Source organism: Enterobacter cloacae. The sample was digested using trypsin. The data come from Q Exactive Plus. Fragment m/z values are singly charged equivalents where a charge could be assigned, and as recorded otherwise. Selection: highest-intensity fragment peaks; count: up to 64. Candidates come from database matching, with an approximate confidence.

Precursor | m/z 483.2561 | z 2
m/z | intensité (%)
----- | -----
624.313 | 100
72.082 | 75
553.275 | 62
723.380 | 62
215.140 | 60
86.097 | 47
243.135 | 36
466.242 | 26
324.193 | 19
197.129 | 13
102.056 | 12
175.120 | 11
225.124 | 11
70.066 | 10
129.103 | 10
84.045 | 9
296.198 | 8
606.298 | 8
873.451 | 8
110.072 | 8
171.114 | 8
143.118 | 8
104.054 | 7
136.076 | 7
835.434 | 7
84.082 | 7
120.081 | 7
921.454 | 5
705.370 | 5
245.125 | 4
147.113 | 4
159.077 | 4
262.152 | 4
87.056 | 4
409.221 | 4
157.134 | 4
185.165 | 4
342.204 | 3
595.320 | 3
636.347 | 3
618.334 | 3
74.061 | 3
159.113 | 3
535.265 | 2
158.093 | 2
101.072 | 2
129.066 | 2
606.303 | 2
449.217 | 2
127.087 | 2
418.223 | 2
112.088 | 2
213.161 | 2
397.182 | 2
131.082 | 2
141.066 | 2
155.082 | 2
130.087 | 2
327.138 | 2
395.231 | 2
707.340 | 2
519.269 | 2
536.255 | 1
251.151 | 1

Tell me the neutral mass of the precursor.
The calculation (m/z − 1.00728) × 2 returns 964.498 Da.

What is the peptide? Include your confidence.
ELVASGFSR [0.99]

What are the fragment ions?
72.08 (imm V); 84.05 (imm E-H2O); 86.10 (imm L/I); 102.06 (a1); 112.09 (imm R-NH3); 120.08 (imm F); 131.08 (internal-AS-CO); 141.07 (internal-AS-H2O); 143.12 (internal-VA-CO); 158.09 (y1-NH3); 159.08 (internal-AS); 171.11 (internal-VA); 175.12 (y1); 185.17 (internal-LV-CO); 213.16 (internal-LV); 215.14 (a2); 225.12 (b2-H2O); 243.14 (b2); 245.13 (y2-NH3); 262.15 (y2); 324.19 (b3-H2O); 342.20 (b3); 395.23 (b4-H2O); 409.22 (y3); 449.22 (y4-NH3); 466.24 (y4); 535.27 (y5-H2O); 553.28 (y5); 606.30 (y6-H2O); 624.31 (y6); 705.37 (y7-H2O); 723.38 (y7)

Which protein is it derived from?
Dihydroorotase (pyrC, A0A0M7HN29), residues 237 to 245.

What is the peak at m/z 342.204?
m/z 342.204 corresponds to b3, i.e. the first 3 residues (ELV), charge 1+.

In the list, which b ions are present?
b2 and b3.